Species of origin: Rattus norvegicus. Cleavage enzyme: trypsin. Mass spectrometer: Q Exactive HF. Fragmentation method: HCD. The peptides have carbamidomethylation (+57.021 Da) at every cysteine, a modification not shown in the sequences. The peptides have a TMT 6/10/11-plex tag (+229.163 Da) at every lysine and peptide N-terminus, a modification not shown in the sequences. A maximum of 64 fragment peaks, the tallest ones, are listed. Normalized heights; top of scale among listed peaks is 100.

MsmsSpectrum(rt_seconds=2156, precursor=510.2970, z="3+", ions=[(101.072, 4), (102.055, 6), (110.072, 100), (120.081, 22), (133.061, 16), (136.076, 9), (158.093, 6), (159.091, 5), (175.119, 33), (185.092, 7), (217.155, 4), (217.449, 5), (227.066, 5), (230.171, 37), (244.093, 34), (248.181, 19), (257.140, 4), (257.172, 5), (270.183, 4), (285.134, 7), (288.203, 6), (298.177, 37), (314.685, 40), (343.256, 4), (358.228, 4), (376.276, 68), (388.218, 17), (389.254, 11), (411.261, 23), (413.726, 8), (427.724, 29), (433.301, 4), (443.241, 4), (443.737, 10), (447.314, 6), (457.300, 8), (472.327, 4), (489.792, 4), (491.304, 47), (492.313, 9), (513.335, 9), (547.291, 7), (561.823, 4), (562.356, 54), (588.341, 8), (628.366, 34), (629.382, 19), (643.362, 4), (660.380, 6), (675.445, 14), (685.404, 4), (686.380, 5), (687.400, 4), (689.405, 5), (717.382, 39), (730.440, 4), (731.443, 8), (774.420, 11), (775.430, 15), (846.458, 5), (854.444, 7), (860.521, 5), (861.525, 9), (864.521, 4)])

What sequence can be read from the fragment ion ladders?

The precursor is at m/z 510.2970, its charge is 3+, and its neutral mass is 1527.869 Da.

y series, read from the C-terminus, beginning at water plus a proton (19.018):
y1 376.276: +357.258 = K(+229.16)
y2 562.356: +186.080 = W
y3 675.445: +113.089 = L/I
Beyond the last y ion, up to the whole peptide (MH+): 853.43 = a gap that this step does not resolve

b series (read from the N-terminus; start 1.007, a proton):
b1 358.228: +357.221 = Q with the terminal +229.16
b2 457.300: +99.072 = V
b3 588.341: +131.041 = M
b4 717.382: +129.041 = E
b5 854.444: +137.062 = H
Beyond the last b ion, up to the whole peptide (MH+, less water): 656.42 = a gap that this step does not resolve

The spectrum matches QVMEHIWK, whose calculated mass is 1527.864 Da. The masses do not tell L from I, so that choice is not read from the ladders.

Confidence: almost certain
Annotated peaks: {"101.072": "imm. Q", "102.055": "imm. E", "110.072": "imm. H", "159.091": "imm. W", "230.171": "cleaved tag", "358.228": "b1", "376.276": "y1", "427.724": "b5²⁺", "457.300": "b2", "562.356": "y2", "588.341": "b3", "675.445": "y3", "717.382": "b4", "854.444": "b5"}